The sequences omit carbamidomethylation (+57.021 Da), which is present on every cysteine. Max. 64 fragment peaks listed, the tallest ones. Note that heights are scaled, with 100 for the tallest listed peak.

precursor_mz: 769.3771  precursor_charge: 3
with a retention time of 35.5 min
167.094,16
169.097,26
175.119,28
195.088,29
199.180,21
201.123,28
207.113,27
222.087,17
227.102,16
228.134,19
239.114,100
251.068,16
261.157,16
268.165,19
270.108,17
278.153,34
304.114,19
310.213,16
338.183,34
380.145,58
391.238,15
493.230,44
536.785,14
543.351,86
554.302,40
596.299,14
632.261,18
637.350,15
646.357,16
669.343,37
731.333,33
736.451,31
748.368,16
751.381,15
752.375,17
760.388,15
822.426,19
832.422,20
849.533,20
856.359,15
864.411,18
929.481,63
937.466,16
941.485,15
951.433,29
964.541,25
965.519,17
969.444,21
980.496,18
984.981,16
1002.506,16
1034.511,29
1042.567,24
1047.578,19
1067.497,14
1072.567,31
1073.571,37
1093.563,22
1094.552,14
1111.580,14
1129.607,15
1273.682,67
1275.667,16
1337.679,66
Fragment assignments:
| m/z | ion |
|---|---|
| 175.119 | y1 +R |
| 849.533 | y7 |
| 964.541 | y8 +D |
| 1111.580 | y9 +M[Oxidation] |
| 1337.679 | y11 +PE |
| 669.343 | y11^2 |
| 984.981 | y16^2 |
| 1034.511 | y17^2 +V |
| 239.114 | b2 +TH |
| 338.183 | b3 +V |
| 856.359 | b7 |
| 969.444 | b8 +L |
| 1047.578 | y9-CH4SO |
| 1093.563 | y9-H2O |
| 1094.552 | y9-NH3 |
| 1273.682 | y11-CH4SO |
| 1002.506 | y17-CH4SO^2 |
| 951.433 | b8-H2O |
Top candidate: THVDCDKLPEM[Oxidation]DLSLFITR
Estimated probability: 0.90
Modifications: oxidation on M11; Elemental formula: C99H160N26O33S2; Precursor mass error: +0.5 ppm; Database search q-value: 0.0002; Source protein: Peroxidase (PMEA_00003783, A0AAU9WDK4); Residues: 752-770; Measured neutral mass: 2305.109 Da; Order not shown by the fragments: T1-H2, D4-K7, P9-E10, L13-T18

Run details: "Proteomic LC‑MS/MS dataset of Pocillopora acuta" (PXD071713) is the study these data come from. Sample: Pocillopora acuta. Sample conditions: material: whole larvae (pool of 10); time: planula larva. Enzyme: trypsin. MS/MS on Q Exactive HF, fragmentation by HCD.